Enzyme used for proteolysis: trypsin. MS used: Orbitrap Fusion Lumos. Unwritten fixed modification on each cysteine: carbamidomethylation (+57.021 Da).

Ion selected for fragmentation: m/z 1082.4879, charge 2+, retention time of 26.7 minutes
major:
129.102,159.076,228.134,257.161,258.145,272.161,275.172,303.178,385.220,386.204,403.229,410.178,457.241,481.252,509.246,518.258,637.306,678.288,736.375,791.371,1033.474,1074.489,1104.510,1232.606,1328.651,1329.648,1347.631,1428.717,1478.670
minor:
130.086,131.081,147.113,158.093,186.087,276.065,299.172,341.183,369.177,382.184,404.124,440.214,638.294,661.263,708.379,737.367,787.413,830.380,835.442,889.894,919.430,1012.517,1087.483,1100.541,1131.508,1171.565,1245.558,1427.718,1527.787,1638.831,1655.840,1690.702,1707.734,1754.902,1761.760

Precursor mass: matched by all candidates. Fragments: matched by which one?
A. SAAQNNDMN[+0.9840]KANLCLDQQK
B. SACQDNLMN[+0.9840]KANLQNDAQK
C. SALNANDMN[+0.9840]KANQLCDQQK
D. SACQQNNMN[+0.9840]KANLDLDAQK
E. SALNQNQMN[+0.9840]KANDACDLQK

C, i.e. SALNANDMN[+0.9840]KANQLCDQQK.

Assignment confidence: firm
Peak assignments: y5 678.288, b4 386.204, y4 518.258, y9 1104.510, y8 1033.474, y6 791.371, b3 272.161, int. LN 228.134, b2 159.076, y3-H2O 385.220, b5 457.241, y2-NH3 258.145, y11 1347.631, y10 1232.606, y2 275.172, y2-H2O 257.161, y1-H2O 129.102, y12 1478.670, y3 403.229, b16 1761.760, a2 131.081, y14 1707.734, y7 919.430, int. CDQ 404.124, b12 1245.558, b11 1131.508, int. NA 186.087, int. ALN 299.172, b5-NH3 440.214, y1 147.113, y5-NH3 661.263, int. CD 276.065, b4-NH3 369.177, y9-NH3 1087.483, int. NA-CO 158.093, y1-NH3 130.086, y14-NH3 1690.702, y15++ 889.894